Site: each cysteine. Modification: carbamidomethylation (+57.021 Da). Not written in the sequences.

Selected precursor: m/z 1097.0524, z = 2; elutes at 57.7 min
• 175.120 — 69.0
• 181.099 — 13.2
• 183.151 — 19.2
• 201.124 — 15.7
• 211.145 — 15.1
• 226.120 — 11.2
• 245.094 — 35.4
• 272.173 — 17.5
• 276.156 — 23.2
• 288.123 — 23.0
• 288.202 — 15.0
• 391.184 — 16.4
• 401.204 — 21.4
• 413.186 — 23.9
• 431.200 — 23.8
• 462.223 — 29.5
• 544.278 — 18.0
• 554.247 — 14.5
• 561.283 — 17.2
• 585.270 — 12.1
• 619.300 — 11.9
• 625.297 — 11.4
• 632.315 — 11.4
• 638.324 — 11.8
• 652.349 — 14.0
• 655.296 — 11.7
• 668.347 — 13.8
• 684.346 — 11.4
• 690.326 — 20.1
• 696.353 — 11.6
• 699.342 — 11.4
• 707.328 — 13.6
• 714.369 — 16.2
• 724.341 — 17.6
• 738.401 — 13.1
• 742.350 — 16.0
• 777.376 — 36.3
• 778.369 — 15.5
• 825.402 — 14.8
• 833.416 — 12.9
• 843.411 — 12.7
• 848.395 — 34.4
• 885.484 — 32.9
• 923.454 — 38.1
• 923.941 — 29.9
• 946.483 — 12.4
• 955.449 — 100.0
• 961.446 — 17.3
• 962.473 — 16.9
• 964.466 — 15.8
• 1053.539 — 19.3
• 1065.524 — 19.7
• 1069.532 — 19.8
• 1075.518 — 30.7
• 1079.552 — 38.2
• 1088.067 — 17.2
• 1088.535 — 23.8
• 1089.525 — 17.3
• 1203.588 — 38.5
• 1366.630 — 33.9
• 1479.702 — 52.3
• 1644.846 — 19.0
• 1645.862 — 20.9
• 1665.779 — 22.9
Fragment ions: y18++ (955.45), y14 (1479.70), y12 (1203.59), y18-CH4SO++ (923.45), y7 (777.38), y8 (848.40), y13 (1366.63), y10 (1075.52), y4 (462.22), parent-NH3++ (1088.54), y2 (276.16), y16 (1665.78), IASE internal (401.20), y6 (690.33), PM[+15.9949]SVL internal (544.28), y5 (561.28), y3 (391.18), y16++ (833.42)
Best match: LGIPM[+15.9949]SVLM[+31.9898]GANIASEVADEK (prob. 0.70); alternatively LGIP[+15.9949]MSVLM[+31.9898]GANIASEVADEK (prob. 0.15)
Protein match: Glycerol-3-phosphate dehydrogenase [NAD(+)], cytoplasmic (GPD1, P21695) | Position in protein: 140-160 | Neutral mass: 2192.090 Da

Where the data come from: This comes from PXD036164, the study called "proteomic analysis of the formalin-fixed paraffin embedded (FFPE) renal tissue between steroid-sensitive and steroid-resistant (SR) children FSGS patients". Organism: Homo sapiens. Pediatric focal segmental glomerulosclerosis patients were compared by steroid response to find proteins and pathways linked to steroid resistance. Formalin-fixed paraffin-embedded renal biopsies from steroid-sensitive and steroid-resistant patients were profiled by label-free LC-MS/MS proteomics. The sample: material: kidney biopsy, formalin-fixed paraffin-embedded; clinical group: focal segmental glomerulosclerosis (children). Proteolysis was carried out with trypsin. Instrument and fragmentation method: Q Exactive HF, HCD.